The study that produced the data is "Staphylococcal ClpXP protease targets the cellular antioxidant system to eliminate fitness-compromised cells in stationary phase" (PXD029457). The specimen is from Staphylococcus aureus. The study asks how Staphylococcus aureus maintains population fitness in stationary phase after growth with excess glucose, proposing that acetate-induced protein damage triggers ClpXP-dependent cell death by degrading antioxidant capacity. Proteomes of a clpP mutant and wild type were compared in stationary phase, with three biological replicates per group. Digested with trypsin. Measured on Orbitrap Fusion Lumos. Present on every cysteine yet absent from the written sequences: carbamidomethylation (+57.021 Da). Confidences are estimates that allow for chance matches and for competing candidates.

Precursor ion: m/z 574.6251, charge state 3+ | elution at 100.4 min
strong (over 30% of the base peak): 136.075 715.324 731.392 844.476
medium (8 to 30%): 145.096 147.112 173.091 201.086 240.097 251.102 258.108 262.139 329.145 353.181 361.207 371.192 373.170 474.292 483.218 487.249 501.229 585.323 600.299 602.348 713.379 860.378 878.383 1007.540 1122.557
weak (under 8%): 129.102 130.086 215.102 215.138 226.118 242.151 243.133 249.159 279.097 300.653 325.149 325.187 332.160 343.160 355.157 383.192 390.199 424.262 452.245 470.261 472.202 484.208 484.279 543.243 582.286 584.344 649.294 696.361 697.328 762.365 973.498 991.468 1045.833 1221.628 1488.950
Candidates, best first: {"TAAEQVDYLEQLVDK": "99%"}
Theoretical neutral mass: 1720.8519 Da; Error: +0.9 ppm; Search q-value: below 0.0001; Residues the ladder does not order: T1-A2, A3-E4
Identified fragments:
147.112 → y1
262.139 → y2
361.207 → y3
474.292 → y4
602.348 → y5
731.392 → y6
844.476 → y7
1007.540 → y8
1122.557 → y9
1221.628 → y10
173.091 → b2
373.170 → b4
501.229 → b5
600.299 → b6
715.324 → b7
878.383 → b8
991.468 → b9
129.102 → y1-H2O
130.086 → y1-NH3
584.344 → y5-H2O
585.323 → y5-NH3
713.379 → y6-H2O
226.118 → b3-H2O
355.157 → b4-H2O
483.218 → b5-H2O
484.208 → b5-NH3
582.286 → b6-H2O
860.378 → b8-H2O
145.096 → a2
201.086 → internal-AE
215.102 → internal-VD
215.138 → internal-LE-CO
240.097 → internal-EQ-H2O
242.151 → internal-QL
243.133 → internal-LE
251.102 → internal-DY-CO
258.108 → internal-EQ
279.097 → internal-DY
329.145 → internal-AEQ
343.160 → internal-QVD
353.181 → internal-LEQ-H2O
371.192 → internal-LEQ
470.261 → internal-EQLV
472.202 → internal-EQVD
136.075 → Imm-Y